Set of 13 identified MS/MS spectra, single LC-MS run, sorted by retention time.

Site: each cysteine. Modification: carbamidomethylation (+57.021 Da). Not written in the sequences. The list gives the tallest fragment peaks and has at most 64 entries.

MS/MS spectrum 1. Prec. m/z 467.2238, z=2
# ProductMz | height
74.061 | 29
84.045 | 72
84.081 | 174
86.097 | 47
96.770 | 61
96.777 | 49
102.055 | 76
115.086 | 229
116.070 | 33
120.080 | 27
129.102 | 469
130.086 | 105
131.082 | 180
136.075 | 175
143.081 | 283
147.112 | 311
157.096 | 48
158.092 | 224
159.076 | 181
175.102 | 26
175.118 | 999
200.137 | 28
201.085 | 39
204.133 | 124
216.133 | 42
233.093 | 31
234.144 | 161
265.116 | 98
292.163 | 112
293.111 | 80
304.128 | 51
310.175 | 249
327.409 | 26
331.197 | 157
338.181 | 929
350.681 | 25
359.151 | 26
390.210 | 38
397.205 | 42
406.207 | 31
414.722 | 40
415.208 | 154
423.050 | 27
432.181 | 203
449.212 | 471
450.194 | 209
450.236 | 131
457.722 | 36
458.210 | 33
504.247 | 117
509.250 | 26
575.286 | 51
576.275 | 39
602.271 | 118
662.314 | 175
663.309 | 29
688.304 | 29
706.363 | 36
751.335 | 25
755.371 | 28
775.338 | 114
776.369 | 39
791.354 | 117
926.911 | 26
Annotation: 175.12 y1 +R, 390.21 y3 +SQ, 504.25 y4 +N, 575.29 y5 +A, 662.31 y6 +S, 791.35 y7 +E, 143.08 b2 +AA, 359.15 b4 +ES, 158.09 y1-NH3, 115.09 a2, 458.21 precursor-H2O^2, 84.05 imm. E-H2O, 102.06 imm. E
Call: AAESANSQR (confidence 99%)
Chemical formula: C35H60N14O16; Intensity explained: 29%; Backbone bonds with an ion: 6 of 8; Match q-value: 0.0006

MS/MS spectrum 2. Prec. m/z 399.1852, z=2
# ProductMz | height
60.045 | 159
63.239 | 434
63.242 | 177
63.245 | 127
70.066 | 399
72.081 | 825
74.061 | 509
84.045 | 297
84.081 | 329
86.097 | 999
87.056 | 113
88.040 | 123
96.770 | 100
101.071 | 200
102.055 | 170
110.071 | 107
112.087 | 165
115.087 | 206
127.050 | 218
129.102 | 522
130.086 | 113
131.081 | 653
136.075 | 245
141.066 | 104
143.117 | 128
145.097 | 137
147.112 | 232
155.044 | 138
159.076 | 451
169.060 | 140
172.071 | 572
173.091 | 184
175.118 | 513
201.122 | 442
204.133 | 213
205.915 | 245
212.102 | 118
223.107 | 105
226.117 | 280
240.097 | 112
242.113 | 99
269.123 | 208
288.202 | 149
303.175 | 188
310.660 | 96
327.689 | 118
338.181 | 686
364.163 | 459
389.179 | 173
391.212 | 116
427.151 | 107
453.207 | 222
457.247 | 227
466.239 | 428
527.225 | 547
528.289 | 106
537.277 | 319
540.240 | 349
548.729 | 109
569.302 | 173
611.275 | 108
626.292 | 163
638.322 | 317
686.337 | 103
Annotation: 147.11 y1 +K, 204.13 y2 +G, 364.16 y3 +C, 527.23 y4 +Y, 626.29 y5 +V, 172.07 b2 +GN, 129.10 y1-H2O, 130.09 y1-NH3, 155.04 b2-NH3, 72.08 imm. V, 84.08 imm. K-NH3, 87.06 imm. N, 136.08 imm. Y
Call: GNVYCGK (confidence 99%)
Chemical formula: C33H52N10O11S; Intensity explained: 26%; Backbone bonds with an ion: 5 of 6; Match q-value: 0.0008

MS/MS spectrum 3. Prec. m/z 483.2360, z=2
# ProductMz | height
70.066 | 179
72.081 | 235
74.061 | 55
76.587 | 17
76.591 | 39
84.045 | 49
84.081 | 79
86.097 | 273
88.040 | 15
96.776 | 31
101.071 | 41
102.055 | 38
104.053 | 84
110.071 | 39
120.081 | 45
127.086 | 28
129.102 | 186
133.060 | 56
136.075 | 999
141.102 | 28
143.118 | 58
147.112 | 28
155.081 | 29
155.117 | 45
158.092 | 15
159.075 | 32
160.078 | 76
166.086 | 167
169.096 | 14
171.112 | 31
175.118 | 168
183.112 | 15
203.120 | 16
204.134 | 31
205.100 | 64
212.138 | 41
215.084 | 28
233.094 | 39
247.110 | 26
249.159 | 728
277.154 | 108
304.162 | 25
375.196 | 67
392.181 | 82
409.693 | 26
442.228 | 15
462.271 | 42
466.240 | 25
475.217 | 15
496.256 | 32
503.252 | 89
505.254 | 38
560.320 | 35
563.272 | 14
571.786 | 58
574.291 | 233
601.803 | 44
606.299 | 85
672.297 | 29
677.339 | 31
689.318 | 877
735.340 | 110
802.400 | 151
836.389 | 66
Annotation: 175.12 y1 +R, 304.16 y2 +E, 375.20 y3 +A, 503.25 y4 +Q, 574.29 y5 +A, 689.32 y6 +D, 802.40 y7 +L, 277.15 b2 +YL, 392.18 b3 +D, 158.09 y1-NH3, 672.30 y6-NH3, 249.16 a2, 84.05 imm. E-H2O, 86.10 imm. L/I, 88.04 imm. D, 101.07 imm. Q, 102.06 imm. E, 136.08 imm. Y
Call: YLDAQAER (confidence 99%)
Chemical formula: C41H64N12O15; Intensity explained: 62%; Backbone bonds with an ion: 7 of 7; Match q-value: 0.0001
Further peaks fit a co-eluting peptide: MTETGCLR, charge 2, m/z 484.22; its peaks: 233.09 b2, 505.25 y4, 606.30 y5, 735.34 y6, 836.39 y7

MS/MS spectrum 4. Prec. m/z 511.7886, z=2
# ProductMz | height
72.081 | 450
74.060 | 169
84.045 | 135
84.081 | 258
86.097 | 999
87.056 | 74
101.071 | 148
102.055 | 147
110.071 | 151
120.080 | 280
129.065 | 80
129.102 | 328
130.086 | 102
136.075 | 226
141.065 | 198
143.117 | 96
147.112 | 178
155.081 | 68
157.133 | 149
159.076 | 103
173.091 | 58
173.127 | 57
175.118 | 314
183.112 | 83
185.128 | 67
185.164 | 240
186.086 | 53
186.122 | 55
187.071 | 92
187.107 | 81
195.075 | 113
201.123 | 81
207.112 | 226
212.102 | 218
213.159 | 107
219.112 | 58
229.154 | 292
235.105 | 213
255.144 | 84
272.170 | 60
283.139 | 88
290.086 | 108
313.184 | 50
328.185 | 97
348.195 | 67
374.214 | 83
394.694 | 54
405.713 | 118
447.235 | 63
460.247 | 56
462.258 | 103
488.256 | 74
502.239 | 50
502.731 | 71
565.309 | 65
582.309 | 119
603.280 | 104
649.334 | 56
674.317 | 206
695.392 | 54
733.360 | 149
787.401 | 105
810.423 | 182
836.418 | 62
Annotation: 175.12 y1 +R, 374.21 y4 +GAA, 582.31 y6 +AH, 695.39 y7 +L, 810.42 y8 +D, 405.71 y8^2, 462.26 y9^2 +I, 213.16 b2 +VI, 328.19 b3 +D, 185.16 a2, 72.08 imm. V, 86.10 imm. L/I, 110.07 imm. H
Call: VIDLAHGAAR (confidence 99%)
Chemical formula: C44H75N15O13; Intensity explained: 33%; Backbone bonds with an ion: 6 of 9; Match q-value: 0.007

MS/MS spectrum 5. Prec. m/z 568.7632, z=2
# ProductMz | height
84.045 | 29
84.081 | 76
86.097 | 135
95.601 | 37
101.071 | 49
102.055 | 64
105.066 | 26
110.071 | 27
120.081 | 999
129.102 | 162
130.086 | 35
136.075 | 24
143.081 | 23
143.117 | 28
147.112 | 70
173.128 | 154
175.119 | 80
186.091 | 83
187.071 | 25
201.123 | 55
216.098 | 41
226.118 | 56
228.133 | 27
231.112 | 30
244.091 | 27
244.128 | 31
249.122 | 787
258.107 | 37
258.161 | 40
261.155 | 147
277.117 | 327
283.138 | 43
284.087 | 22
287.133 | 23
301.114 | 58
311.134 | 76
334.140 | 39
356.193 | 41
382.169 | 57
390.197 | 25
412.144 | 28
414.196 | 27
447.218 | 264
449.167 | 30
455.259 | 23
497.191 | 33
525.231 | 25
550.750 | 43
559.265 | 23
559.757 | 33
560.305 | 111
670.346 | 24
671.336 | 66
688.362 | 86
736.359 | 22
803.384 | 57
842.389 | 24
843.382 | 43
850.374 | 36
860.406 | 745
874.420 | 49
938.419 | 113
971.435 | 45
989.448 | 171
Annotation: 147.11 y1 +K, 261.16 y2 +N, 390.20 y3 +E, 447.22 y4 +G, 560.31 y5 +L, 688.36 y6 +Q, 803.38 y7 +D, 860.41 y8 +G, 989.45 y9 +E, 277.12 b2 +FE, 334.14 b3 +G, 449.17 b4 +D, 129.10 y1-H2O, 130.09 y1-NH3, 244.13 y2-NH3, 670.35 y6-H2O, 671.34 y6-NH3, 842.39 y8-H2O, 843.38 y8-NH3, 971.44 y9-H2O, 249.12 a2, 559.76 precursor-H2O^2, 187.07 int. EG, 216.10 int. DQ-CO, 244.09 int. DQ, 301.11 int. GDQ, 414.20 int. GDQL, 84.05 imm. E-H2O, 84.08 imm. K-NH3, 86.10 imm. L/I, 101.07 imm. Q, 102.06 imm. E, 120.08 imm. F
Call: FEGDQLGENK (confidence 99%)
Chemical formula: C48H73N13O19; Intensity explained: 78%; Backbone bonds with an ion: 9 of 9; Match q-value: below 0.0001

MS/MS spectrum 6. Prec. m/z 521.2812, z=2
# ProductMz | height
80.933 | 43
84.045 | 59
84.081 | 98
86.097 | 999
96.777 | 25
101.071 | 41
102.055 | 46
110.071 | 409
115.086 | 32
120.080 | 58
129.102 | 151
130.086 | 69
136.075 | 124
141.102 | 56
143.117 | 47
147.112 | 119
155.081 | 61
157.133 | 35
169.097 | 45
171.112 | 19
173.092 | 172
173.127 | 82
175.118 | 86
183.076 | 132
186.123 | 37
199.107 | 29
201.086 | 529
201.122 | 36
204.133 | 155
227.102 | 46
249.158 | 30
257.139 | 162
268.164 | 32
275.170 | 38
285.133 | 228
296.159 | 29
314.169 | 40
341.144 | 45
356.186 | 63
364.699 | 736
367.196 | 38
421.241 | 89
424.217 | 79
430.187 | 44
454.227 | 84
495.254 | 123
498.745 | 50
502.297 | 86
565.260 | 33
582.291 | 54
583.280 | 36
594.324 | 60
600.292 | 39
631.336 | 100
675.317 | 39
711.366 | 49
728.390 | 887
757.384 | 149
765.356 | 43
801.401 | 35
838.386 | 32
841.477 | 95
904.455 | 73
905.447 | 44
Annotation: 147.11 y1 +K, 275.17 y2 +Q, 502.30 y4 +NL, 631.34 y5 +E, 728.39 y6 +P, 364.70 y6^2, 841.48 y7 +L, 421.24 y7^2, 201.09 b2 +EA, 314.17 b3 +L, 129.10 y1-H2O, 130.09 y1-NH3, 711.37 y6-NH3, 356.19 y6-NH3^2, 183.08 b2-H2O, 296.16 b3-H2O, 102.06 a1, 173.09 a2, 199.11 int. PE-CO, 227.10 int. PE, 341.14 int. PEN, 454.23 int. LPEN, 84.05 imm. E-H2O, 84.08 imm. K-NH3, 86.10 imm. L/I, 101.07 imm. Q
Call: EALPENLQK (confidence 99%)
Chemical formula: C45H76N12O16; Intensity explained: 64%; Backbone bonds with an ion: 6 of 8; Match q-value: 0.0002

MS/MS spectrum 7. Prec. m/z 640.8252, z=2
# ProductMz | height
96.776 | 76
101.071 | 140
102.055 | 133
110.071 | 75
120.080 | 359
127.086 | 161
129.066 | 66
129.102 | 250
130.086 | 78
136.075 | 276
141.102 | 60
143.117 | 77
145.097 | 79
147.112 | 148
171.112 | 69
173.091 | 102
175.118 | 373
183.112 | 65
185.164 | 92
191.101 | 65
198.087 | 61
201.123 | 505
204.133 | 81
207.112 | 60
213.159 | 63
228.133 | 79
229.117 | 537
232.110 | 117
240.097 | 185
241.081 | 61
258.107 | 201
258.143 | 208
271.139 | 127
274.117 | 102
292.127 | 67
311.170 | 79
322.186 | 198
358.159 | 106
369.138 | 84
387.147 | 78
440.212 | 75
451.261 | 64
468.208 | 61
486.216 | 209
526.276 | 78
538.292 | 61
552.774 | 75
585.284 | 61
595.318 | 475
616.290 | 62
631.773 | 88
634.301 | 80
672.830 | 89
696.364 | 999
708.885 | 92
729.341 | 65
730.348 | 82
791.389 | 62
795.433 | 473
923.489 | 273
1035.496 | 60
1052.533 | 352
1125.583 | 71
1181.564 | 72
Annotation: 175.12 y1 +R, 451.26 y3 +YL, 538.29 y4 +S, 595.32 y5 +G, 696.36 y6 +T, 795.43 y7 +V, 923.49 y8 +Q, 1052.53 y9 +E, 1181.56 y10 +E, 229.12 b2 +VE, 358.16 b3 +E, 486.22 b4 +Q, 585.28 b5 +V, 1035.50 y9-NH3, 468.21 b4-H2O, 201.12 a2, 228.13 int. QV, 240.10 int. EQ-H2O, 258.11 int. EQ, 258.14 int. VTG, 369.14 int. EEQ-H2O, 387.15 int. EEQ, 101.07 imm. Q, 102.06 imm. E, 136.08 imm. Y
Call: VEEQVTGSYLR (confidence 99%)
Chemical formula: C55H89N15O20; Intensity explained: 62%; Backbone bonds with an ion: 9 of 10; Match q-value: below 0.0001

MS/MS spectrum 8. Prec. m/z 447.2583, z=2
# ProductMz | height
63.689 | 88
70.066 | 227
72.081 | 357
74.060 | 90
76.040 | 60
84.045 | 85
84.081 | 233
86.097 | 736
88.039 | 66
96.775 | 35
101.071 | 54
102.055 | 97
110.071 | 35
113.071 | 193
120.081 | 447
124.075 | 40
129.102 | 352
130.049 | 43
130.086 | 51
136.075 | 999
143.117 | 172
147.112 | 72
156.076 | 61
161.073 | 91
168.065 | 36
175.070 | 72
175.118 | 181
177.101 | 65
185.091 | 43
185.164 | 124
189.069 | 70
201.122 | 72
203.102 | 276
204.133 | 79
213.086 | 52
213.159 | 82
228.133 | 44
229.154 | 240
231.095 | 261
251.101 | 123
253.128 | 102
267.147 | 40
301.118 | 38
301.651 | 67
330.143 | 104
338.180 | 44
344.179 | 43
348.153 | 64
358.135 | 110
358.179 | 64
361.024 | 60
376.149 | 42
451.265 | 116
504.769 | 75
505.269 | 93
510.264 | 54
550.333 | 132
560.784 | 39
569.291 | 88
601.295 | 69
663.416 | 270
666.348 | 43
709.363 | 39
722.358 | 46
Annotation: 175.12 y1 +R, 338.18 y2 +Y, 451.27 y3 +L, 550.33 y4 +V, 663.42 y5 +L, 231.10 b2 +TE, 344.18 b3 +L, 213.09 b2-H2O, 74.06 a1, 203.10 a2, 185.16 int. LV-CO, 213.16 int. LV, 72.08 imm. V, 84.05 imm. E-H2O, 86.10 imm. L/I, 102.06 imm. E, 136.08 imm. Y
Call: TELVLYR (confidence 99%)
Chemical formula: C41H68N10O12; Intensity explained: 47%; Backbone bonds with an ion: 5 of 6; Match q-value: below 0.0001

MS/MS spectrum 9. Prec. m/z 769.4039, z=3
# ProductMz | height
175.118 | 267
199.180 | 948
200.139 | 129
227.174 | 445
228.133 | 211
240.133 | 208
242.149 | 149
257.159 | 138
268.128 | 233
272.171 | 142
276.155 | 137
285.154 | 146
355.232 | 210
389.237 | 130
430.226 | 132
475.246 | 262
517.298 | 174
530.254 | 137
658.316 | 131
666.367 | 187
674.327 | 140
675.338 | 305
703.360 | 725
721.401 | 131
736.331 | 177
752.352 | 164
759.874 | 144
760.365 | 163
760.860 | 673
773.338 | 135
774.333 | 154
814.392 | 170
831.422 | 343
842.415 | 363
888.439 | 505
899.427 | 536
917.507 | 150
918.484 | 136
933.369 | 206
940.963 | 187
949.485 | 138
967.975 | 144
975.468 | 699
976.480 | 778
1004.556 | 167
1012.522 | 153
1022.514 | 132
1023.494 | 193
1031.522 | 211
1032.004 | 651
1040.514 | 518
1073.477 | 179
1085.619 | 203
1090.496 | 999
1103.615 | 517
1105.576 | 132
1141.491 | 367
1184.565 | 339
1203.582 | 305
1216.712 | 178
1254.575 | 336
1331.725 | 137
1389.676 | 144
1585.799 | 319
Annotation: 276.16 y2 +EK, 389.24 y3 +L, 517.30 y4 +Q, 703.36 y6 +GE, 831.42 y7 +Q, 888.44 y8 +G, 975.47 y9 +S, 1090.50 y10 +D, 1203.58 y11 +I, 1389.68 y13 +SV, 1585.80 y15 +PV, 940.96 y18^2 +TGH, 976.48 y19^2 +A, 1040.51 y20^2 +Q, 227.17 b2 +LL, 355.23 b3 +Q, 721.40 b7, 917.51 b9 +PV, 1004.56 b10 +S, 1103.62 b11 +V, 1216.71 b12 +I, 1331.73 b13 +D, 666.37 b13^2, 814.39 y7-NH3, 1073.48 y10-NH3, 967.98 y19-NH3^2, 1032.00 y20-NH3^2, 199.18 a2, 242.15 int. LQ
Call: LLQATGHPVSVIDSGQGEQLEK (confidence 99%)
Chemical formula: C99H164N28O35; Intensity explained: 57%; Backbone bonds with an ion: 15 of 21; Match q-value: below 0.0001

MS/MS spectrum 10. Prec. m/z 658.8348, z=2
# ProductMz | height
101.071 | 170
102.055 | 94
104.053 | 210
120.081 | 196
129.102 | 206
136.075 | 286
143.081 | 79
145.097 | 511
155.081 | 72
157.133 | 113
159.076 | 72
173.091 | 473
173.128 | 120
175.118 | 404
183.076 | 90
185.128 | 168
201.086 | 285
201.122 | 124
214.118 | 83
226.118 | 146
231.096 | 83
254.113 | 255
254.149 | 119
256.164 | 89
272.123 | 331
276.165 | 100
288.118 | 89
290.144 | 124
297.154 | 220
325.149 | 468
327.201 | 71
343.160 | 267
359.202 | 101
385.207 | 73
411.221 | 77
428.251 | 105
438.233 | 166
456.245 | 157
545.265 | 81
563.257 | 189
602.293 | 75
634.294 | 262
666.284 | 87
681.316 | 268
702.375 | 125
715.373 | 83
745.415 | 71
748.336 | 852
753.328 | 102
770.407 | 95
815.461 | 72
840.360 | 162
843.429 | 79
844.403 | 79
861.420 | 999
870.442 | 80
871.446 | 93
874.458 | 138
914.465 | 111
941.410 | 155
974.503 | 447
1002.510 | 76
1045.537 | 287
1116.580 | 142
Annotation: 175.12 y1 +R, 359.20 y3 +PS, 914.47 y8, 159.08 b2 +AS, 602.29 b6, 715.37 b7 +L, 843.43 b8 +Q, 254.15 b3-H2O, 101.07 imm. Q, 104.05 imm. M
Call: ASLMAQLQDPSR (confidence 90%)
Chemical formula: C54H93N17O19S; Intensity explained: 12%; Backbone bonds with an ion: 7 of 11; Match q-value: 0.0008

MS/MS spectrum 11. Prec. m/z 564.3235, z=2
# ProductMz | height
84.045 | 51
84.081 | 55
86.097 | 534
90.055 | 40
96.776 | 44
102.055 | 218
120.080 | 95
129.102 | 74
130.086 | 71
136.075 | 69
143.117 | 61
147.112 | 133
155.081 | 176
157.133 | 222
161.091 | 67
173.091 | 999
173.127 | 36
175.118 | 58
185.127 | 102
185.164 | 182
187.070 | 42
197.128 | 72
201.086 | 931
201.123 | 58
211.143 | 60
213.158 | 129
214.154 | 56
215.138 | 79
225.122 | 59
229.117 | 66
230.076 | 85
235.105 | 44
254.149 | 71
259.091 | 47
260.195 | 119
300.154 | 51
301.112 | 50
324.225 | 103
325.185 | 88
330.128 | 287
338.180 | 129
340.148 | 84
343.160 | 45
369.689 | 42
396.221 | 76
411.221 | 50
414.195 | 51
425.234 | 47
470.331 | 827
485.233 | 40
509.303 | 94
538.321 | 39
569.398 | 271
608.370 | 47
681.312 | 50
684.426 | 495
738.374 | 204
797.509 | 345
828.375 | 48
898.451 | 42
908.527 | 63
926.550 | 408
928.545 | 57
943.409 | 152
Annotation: 147.11 y1 +K, 260.20 y2 +L, 470.33 y4 +PL, 569.40 y5 +V, 684.43 y6 +D, 797.51 y7 +L, 926.55 y8 +E, 201.09 b2 +AE, 330.13 b3 +E, 129.10 y1-H2O, 130.09 y1-NH3, 173.09 a2, 197.13 int. VP, 201.12 int. LD-CO, 211.14 int. PL, 229.12 int. LD, 259.09 int. EE, 324.23 int. PLL, 425.23 int. LDVP, 84.05 imm. E-H2O, 84.08 imm. K-NH3, 86.10 imm. L/I, 102.06 imm. E
Call: AEELDVPLLK at M+1 (confidence 90%)
Chemical formula: C51H87N11O17; Intensity explained: 66%; Backbone bonds with an ion: 7 of 9

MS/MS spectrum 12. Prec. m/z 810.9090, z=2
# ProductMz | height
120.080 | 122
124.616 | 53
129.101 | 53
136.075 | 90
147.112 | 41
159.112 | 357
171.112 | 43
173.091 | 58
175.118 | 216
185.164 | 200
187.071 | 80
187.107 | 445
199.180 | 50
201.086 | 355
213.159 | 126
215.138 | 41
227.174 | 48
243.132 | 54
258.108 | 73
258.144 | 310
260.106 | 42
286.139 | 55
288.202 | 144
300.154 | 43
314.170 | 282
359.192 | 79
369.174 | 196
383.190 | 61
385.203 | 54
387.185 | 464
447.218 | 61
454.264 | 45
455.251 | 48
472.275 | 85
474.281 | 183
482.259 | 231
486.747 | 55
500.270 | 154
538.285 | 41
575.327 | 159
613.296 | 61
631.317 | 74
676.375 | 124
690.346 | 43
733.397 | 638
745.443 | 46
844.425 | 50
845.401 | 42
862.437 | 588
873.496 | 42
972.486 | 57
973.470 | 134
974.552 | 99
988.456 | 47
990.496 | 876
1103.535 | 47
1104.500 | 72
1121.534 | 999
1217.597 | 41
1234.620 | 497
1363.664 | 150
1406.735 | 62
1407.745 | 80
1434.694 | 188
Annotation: 175.12 y1 +R, 288.20 y2 +L, 474.28 y3 +W, 575.33 y4 +T, 676.38 y5 +T, 733.40 y6 +G, 862.44 y7 +E, 990.50 y8 +Q, 1121.53 y9 +M, 1234.62 y10 +L, 1363.66 y11 +E, 1434.69 y12 +A, 187.11 b2 +SV, 258.14 b3 +A, 387.19 b4 +E, 500.27 b5 +L, 844.43 y7-H2O, 972.49 y8-H2O, 973.47 y8-NH3, 486.75 y8-H2O^2, 1103.54 y9-H2O, 1104.50 y9-NH3, 1217.60 y10-NH3, 369.17 b4-H2O, 482.26 b5-H2O, 613.30 b6-H2O, 159.11 a2, 359.19 a4, 472.28 a5, 171.11 int. VA, 173.09 int. AE-CO, 187.07 int. EG, 201.09 int. AE, 215.14 int. EL-CO, 243.13 int. EL, 258.11 int. QE, 260.11 int. MQ, 300.15 int. VAE, 314.17 int. AEL
Call: SVAELMQEGTTWLR (confidence 90%)
Chemical formula: C70H113N19O23S; Intensity explained: 84%; Backbone bonds with an ion: 12 of 13; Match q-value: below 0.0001

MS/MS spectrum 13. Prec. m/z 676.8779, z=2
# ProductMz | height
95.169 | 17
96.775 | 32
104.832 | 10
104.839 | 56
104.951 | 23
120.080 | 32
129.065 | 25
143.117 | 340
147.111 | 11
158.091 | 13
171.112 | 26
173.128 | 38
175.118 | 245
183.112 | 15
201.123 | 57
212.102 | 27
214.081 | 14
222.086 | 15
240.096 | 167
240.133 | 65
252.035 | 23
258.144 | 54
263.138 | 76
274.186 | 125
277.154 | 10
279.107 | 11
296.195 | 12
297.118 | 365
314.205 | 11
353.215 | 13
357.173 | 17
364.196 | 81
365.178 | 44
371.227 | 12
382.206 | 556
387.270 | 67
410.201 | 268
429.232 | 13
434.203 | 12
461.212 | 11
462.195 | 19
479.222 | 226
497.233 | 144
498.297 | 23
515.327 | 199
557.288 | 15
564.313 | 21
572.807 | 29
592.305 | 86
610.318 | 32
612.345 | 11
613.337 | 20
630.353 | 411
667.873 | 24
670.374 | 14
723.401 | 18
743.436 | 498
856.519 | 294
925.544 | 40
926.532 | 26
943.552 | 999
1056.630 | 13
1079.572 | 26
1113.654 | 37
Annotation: 175.12 y1 +R, 274.19 y2 +V, 387.27 y3 +L, 515.33 y4 +Q, 630.35 y5 +D, 743.44 y6 +L, 856.52 y7 +L, 943.55 y8 +S, 1056.63 y9 +I, 1113.65 y10 +G, 240.10 b2 +(-17.03)-QQ, 297.12 b3 +G, 410.20 b4 +I, 497.23 b5 +S, 610.32 b6 +L, 723.40 b7 +L, 1079.57 b10 +DQL, 158.09 y1-NH3, 498.30 y4-NH3, 612.35 y5-H2O, 925.54 y8-H2O, 926.53 y8-NH3, 222.09 b2-H2O, 279.11 b3-H2O, 479.22 b5-H2O, 592.31 b6-H2O, 212.10 a2, 382.21 a4, 667.87 precursor-H2O^2, 143.12 int. GI-CO, 171.11 int. GI, 173.13 int. IS-CO, 183.11 int. IS-H2O, 201.12 int. IS, 240.13 int. GIS-H2O, 258.14 int. GIS, 296.20 int. ISL-H2O, 314.21 int. ISL, 357.17 int. LDQ, 371.23 int. GISL, 429.23 int. SLLD
Call: (-17.03)-QQGISLLDQLVR (confidence 99%)
Chemical formula: C59H101N17O19; Intensity explained: 90%; Backbone bonds with an ion: 10 of 11; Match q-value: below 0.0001

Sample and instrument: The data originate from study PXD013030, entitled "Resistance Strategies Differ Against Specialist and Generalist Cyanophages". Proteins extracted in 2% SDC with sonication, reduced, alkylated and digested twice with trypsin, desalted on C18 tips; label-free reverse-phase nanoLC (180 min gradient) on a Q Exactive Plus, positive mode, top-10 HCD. Experimental condition: organism: Synechococcus; treatment: cyanophage infection. Enzyme: trypsin. Fragmentation: HCD.